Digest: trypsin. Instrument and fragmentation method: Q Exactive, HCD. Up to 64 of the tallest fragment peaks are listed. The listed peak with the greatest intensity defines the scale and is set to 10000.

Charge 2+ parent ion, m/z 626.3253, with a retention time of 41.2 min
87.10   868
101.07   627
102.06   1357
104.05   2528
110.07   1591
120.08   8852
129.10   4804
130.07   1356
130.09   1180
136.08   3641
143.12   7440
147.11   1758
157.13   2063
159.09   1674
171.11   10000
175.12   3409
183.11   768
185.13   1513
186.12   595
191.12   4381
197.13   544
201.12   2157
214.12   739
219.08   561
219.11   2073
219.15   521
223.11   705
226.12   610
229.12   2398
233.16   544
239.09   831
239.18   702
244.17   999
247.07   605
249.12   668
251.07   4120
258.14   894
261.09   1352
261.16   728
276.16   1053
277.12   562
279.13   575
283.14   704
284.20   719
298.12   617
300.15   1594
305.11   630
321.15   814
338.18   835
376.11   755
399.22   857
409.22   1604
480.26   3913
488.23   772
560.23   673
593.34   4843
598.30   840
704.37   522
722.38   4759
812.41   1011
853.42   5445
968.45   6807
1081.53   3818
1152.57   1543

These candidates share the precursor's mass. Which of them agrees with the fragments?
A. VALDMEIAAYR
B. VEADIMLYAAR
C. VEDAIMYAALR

Choose A, VALDMEIAAYR. Per candidate, the matched b and y ions number 13 for A, 6 for B and 4 for C.

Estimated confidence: confident
Peak identities: y1 = 175.12; y2 = 338.18; y3 = 409.22; y4 = 480.26; y5 = 593.34; y6 = 722.38; y7 = 853.42; y8 = 968.45; y9 = 1081.53; y10 = 1152.57; b2 = 171.11; b3 = 284.20; b4 = 399.22; y2-NH3 = 321.15; y6-H2O = 704.37; a2 = 143.12; int(AL-CO) = 157.13; int(AL) = 185.13; int(LD-CO) = 201.12; int(DM-CO) = 219.08; int(LD) = 229.12; int(DM) = 247.07; int(ME) = 261.09; int(ALD) = 300.15; imm E = 102.06; imm M = 104.05; imm Y = 136.08